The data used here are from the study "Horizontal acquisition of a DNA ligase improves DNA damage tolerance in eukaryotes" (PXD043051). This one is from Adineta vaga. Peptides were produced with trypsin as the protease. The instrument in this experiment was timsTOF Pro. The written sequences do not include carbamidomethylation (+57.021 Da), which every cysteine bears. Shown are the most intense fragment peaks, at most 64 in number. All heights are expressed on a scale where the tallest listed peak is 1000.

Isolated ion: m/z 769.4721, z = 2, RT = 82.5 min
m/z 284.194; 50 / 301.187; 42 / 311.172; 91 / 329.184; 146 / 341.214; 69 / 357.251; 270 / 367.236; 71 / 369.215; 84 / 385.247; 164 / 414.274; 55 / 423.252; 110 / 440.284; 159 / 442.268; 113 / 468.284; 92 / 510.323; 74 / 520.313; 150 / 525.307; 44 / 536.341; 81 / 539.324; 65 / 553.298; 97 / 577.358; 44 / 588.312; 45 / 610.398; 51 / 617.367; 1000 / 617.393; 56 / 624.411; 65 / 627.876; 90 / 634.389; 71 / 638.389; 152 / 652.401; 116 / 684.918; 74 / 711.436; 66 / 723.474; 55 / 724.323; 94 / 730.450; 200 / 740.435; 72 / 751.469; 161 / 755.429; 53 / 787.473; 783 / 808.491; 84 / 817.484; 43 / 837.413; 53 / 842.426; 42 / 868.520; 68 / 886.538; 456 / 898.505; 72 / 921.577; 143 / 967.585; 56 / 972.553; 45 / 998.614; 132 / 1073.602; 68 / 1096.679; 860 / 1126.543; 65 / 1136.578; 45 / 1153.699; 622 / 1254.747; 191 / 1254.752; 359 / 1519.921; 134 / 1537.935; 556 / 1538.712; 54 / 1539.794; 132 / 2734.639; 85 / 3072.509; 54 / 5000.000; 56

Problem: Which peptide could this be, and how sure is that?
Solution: IGITGPIVGIPYPLK, probability 0.99

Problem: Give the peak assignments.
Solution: {"y3": 357.251, "y4": 520.313, "y5": 617.367, "y6": 730.450, "y7": 787.473, "y8": 886.538, "y10": 1096.679, "y11": 1153.699, "y11^2": 577.358, "y12": 1254.747, "y12^2": 627.876, "b3": 284.194, "b4": 385.247, "b5": 442.268, "b6": 539.324, "b7": 652.401, "b8": 751.469, "b9": 808.491, "b10": 921.577, "b4-18": 367.236, "b7-18": 634.389, "a5": 414.274, "a7": 624.411, "a8": 723.474, "parent": 1537.935, "internal GITG": 329.184, "internal ITGP": 369.215}

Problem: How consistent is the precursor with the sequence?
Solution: m/z (calc) = 769.4713; error = +1.1 ppm.

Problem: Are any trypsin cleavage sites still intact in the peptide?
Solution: None present.

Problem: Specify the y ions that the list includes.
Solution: y3, y4, y5, y6, y7, y8, y10, y11 and y12.